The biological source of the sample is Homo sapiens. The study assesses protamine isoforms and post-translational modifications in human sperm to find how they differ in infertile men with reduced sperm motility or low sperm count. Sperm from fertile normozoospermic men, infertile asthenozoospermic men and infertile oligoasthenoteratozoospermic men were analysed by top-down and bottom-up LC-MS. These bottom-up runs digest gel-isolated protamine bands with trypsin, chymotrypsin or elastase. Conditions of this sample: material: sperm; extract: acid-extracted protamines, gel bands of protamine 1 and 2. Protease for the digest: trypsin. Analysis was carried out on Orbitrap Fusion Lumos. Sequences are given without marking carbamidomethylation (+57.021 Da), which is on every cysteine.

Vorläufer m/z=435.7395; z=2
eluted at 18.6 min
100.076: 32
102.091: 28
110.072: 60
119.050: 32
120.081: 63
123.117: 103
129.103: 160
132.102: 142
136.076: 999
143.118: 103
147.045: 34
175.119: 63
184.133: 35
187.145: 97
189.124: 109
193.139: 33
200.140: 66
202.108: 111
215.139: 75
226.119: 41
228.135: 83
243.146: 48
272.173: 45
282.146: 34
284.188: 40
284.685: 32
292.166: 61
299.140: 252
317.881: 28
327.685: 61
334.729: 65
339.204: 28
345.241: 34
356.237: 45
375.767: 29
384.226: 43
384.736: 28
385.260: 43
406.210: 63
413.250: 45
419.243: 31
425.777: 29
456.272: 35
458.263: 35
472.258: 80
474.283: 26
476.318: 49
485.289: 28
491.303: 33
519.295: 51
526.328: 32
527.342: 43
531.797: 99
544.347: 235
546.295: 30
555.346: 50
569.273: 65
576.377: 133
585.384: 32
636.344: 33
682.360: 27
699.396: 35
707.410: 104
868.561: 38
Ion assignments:
y1 +L: 132.10
y2 +G: 189.12
y5 +KNI: 544.35
y6 +Y: 707.41
b4: 569.27
b5 +I: 682.36
a2: 299.14
int YKN: 406.21
int KNIG: 413.25
int YKNI: 519.30
imm Y: 136.08
Suggested sequence: YYKNIGL
Reliability: highly likely
Alternatives: none in contention
Modified residues: none
Theoretical neutral mass: 869.4647 Da
Precursor error: -0.3 ppm
Cleavages seen: 5 of 6
Protein: Small ribosomal subunit protein uS17 (RPS11, P62280)
Peptide ends: one end was not made by the enzyme
Order not shown by the fragments: K3-N4